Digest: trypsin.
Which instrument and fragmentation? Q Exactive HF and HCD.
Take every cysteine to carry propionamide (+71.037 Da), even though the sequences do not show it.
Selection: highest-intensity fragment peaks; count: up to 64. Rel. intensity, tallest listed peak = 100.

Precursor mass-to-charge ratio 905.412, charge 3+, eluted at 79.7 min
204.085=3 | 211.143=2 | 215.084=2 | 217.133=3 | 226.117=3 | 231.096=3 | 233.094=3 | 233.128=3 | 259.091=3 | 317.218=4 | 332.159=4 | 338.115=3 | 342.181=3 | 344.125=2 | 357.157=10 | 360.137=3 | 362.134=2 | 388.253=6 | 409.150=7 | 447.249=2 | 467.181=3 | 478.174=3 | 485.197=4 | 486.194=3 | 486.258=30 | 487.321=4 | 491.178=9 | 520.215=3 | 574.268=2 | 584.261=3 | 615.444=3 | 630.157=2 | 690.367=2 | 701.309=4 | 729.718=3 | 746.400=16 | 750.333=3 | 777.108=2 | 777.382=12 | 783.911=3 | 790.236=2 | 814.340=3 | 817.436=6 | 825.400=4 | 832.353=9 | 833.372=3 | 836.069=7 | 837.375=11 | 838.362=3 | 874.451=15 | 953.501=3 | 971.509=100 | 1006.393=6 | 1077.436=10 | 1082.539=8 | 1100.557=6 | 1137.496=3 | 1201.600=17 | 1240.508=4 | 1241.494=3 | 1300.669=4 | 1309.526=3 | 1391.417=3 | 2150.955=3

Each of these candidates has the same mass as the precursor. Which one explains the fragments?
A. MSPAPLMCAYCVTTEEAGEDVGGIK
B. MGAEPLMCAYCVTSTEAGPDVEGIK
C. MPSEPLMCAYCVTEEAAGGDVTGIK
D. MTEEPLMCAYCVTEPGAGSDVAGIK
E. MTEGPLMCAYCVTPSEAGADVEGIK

Candidate D: MTEEPLMCAYCVTEPGAGSDVAGIK. Looking at matched b and y ions, we get 1 for A, 2 for B, 3 for C, 19 for D and 3 for E.

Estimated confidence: confident, 99%
Annotation: {"317.218": "y3+", "388.253": "y4+", "487.321": "y5+", "746.400": "y8+", "817.436": "y9+", "874.451": "y10+", "971.509": "y11+", "486.258": "y11++", "1100.557": "y12+", "1201.600": "y13+", "1300.669": "y14+", "233.094": "b2+", "362.134": "b3+", "491.178": "b4+", "701.309": "b6+", "832.353": "b7+", "1006.393": "b8+", "1077.436": "b9+", "1240.508": "b10+", "953.501": "y11-H2O+", "1082.539": "y12-H2O+", "215.084": "b2-H2O+", "344.125": "b3-H2O+", "814.340": "b7-H2O+", "211.143": "int. PL", "226.117": "int. PGA", "231.096": "int. TE", "259.091": "int. EE", "338.115": "int. YC", "342.181": "int. PLM", "360.137": "int. TEE", "409.150": "int. CAY", "485.197": "int. PGAGSD"}